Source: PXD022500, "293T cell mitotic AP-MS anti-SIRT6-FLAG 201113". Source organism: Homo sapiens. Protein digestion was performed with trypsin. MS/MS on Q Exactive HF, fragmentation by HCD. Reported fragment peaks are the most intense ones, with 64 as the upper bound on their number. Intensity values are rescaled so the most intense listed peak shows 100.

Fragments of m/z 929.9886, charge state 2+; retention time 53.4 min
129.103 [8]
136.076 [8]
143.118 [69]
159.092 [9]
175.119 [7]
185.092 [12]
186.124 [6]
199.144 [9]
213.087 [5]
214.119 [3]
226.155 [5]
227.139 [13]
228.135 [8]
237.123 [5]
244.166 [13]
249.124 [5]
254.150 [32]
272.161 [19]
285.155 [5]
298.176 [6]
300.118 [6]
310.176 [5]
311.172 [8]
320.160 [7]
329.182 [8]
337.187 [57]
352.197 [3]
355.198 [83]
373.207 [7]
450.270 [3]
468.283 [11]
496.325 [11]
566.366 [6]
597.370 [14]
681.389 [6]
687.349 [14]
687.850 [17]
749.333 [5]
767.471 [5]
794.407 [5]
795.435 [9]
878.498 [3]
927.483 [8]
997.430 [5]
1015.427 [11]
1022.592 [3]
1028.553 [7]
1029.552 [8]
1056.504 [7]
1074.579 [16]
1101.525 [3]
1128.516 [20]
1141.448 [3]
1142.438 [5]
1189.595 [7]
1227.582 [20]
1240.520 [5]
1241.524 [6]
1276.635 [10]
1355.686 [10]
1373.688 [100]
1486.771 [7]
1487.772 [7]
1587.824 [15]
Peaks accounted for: y4 496.325, y5 +T 597.370, y7 +GL 767.471, y9 +FC[Carbamidomethyl] 1074.579, y10 +D 1189.595, y11 +S 1276.635, y12 +P 1373.688, y12^2+ 687.349, y13 +L 1486.771, y14 +T 1587.824, y14^2+ 794.407, b2 +[Carbamidomethyl]-LT 272.161, b3 +T 373.207, y1-H2O 129.103, y12-H2O 1355.686, b2-H2O 254.150, b3-H2O 355.198, b4-H2O 468.283, a1 143.118, a2 244.166, internal PS 185.092, internal LPS 298.176, internal PSD 300.118, internal LTH 352.197, y12^2+ 13C 687.850, y13 13C 1487.772
Best match: [Carbamidomethyl]-LTTLPSDFC[Carbamidomethyl]GLTHLVK
Posterior probability: 0.65